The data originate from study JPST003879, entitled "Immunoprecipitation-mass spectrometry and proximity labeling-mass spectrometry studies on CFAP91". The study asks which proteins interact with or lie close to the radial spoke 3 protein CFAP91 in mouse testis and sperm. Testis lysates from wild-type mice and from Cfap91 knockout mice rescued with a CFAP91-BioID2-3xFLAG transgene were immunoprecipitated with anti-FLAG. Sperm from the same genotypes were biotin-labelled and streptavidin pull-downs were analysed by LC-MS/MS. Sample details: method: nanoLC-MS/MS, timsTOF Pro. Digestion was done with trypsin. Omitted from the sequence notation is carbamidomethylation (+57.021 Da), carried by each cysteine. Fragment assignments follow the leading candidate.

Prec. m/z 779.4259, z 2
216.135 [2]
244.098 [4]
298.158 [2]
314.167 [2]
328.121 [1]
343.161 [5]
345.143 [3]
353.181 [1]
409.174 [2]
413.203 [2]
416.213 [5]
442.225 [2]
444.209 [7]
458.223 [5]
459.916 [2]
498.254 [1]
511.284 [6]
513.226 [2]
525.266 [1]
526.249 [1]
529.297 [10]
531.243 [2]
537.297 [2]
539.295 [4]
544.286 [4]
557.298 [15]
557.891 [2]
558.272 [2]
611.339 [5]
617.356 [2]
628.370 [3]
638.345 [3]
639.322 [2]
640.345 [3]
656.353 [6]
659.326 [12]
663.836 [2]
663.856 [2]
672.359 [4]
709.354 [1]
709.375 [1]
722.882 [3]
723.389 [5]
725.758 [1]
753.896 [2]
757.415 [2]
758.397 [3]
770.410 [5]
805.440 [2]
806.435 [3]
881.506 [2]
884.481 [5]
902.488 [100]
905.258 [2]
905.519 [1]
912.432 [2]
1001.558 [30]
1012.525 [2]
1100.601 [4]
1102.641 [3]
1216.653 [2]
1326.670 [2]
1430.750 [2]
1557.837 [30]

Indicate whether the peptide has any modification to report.
No, none to report.

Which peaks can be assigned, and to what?
216.135 (internal-SK), 314.167 (internal-DVV), 343.161 (internal-QDV), 442.225 (internal-QDVV), 444.209 (internal-TQDV), 458.223 (b4+), 617.356 (y6+), 638.345 (b6-H2O+), 656.353 (b6+), 672.359 (y13++), 722.882 (y14++), 770.410 (prec-H2O++), 805.440 (y8+), 884.481 (y9-H2O+), 902.488 (y9+), 1001.558 (y10+), 1326.670 (y13-NH3+), 1557.837 (prec+)

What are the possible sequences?
LTQDVVPSTSASKPK
Estimated confidence: confident, 99%

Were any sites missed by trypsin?
Count: 0.